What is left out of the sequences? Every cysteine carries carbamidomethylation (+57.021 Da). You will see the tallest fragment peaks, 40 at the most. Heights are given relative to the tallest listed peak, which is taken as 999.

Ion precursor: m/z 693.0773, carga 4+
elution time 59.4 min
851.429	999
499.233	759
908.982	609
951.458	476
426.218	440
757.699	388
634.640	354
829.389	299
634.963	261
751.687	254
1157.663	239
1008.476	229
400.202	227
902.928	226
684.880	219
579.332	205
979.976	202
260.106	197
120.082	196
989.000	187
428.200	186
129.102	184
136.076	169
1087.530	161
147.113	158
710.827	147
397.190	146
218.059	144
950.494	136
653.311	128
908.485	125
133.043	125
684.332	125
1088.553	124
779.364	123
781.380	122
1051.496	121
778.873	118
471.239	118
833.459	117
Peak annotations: y1 +K 147.113, y7 851.429, y7++ 426.218, y8 +V 950.494, y13++ 778.873, y14++ +T 829.389, y15++ +F 902.928, y16++ +P 951.458, y16+++ 634.640, y17++ +G 979.976, y20++ +GTG 1087.530, y21+++ +P 757.699, y22+++ +A 781.380, b2 +CG 218.059, b4 +PL 428.200, b5 +A 499.233, b7 +PG 653.311, b20++ 1008.476, y1-H2O 129.102, a1 133.043, a4 400.202, a5 471.239, F immonium 120.082
First choice: CGPLAPGTGGPFTTCHAHVPPESFFK
Certainty: 0.99
Cleavages seen: 14 of 25
From protein: IgGFc-binding protein (FCGBP, Q9Y6R7)

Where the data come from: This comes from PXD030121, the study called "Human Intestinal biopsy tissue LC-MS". This sample is of Homo sapiens origin. Digest: trypsin. How were the spectra acquired? On Orbitrap Exploris 480, using HCD.